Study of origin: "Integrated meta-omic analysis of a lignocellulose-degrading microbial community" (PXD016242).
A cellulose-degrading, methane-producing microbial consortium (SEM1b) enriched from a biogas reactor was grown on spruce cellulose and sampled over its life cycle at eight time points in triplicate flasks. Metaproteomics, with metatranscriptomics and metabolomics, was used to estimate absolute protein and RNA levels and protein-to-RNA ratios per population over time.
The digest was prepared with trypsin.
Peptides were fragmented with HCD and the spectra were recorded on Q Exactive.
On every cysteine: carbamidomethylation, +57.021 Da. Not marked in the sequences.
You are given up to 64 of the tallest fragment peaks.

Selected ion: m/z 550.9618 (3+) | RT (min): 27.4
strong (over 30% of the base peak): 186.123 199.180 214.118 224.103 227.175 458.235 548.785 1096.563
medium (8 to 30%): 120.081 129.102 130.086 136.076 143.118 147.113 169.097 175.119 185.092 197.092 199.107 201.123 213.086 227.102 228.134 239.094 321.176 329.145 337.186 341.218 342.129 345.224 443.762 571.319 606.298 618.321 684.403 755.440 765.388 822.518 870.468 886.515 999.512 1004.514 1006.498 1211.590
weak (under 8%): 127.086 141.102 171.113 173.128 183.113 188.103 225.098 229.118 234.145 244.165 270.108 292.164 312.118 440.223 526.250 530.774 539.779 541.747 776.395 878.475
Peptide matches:
  LLNVDPEDALLHSSK: 0.99
Elemental formula: C72H119N19O25
Theoretical neutral mass: 1649.8625 Da
Explained intensity: 66%
Cleavages seen: 13 of 14
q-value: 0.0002
Source protein: MazG family protein (COPRO5265_0540, B5Y801)
Location: 308-322
Neutral mass: 1649.864 Da
Fragment ions: y(1) (147.113); y(2) (234.145); y(3) (321.176); y(4) (458.235); y(5) (571.319); y(6) (684.403); y(7) (755.440); y(8) (870.468); y(9) (999.512); y(10) (1096.563); y(10)++ (548.785); y(11) (1211.590); y(11)++ (606.298); b(2) (227.175); b(3) (341.218); y(1)-H2O (129.102); y(1)-NH3 (130.086); y(4)-H2O (440.223); y(10)-H2O++ (539.779); a(2) (199.180); int DP-CO (185.092); int NV-CO (186.123); int PE-CO (199.107); int DP (213.086); int NV (214.118); int HS (225.098); int PE (227.102); int LN (228.134); int NVD (329.145); int DPE (342.129); int PEDAL (526.250)